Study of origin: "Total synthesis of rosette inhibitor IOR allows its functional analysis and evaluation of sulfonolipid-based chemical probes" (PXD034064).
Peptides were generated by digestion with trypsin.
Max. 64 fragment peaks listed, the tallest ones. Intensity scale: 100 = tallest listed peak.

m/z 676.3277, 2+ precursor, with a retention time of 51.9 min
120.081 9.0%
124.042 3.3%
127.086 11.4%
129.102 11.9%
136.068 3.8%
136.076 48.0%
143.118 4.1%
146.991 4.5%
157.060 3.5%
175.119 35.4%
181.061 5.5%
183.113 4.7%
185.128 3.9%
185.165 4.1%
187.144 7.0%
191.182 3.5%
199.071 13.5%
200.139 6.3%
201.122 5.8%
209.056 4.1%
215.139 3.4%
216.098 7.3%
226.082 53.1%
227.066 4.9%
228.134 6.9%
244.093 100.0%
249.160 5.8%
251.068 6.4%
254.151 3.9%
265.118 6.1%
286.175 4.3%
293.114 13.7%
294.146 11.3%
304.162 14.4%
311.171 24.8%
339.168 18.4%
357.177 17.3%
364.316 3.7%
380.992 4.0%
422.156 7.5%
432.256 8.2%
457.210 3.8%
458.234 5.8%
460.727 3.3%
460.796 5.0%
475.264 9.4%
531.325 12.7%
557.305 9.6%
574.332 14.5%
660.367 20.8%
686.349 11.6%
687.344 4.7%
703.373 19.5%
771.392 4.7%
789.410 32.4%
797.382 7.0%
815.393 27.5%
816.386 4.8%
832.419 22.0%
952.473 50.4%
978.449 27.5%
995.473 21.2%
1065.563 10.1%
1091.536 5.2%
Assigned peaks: 175.12 y1, 304.16 y2, 475.26 y3, 574.33 y4, 703.37 y5, 832.42 y6, 995.47 y7, 244.09 b2, 357.18 b3, 458.23 y3-17, 557.31 y4-17, 686.35 y5-17, 815.39 y6-17, 978.45 y7-17, 1091.54 y8-17, 226.08 b2-18, 227.07 b2-17, 339.17 b3-18, 216.10 a2, 200.14 internal-NI-28, 228.13 internal-NI, 265.12 internal-YE-28, 293.11 internal-YE, 422.16 internal-YEE, 136.08 Imm-Y
Best match: ENIYEEVK[Carbamyl]ER
Reliability: fairly high
Elemental formula: C57H90N16O22; Precursor error: -0.5 ppm; Share of listed intensity explained: 60%; Backbone bonds with an ion: 8 of 9; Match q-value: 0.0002; Protein match: aldehyde dehydrogenase (NAD(+)) (pcd, A0A918PWX5); Species: Echinicola pacifica; Residues whose order the peaks leave open: E1-N2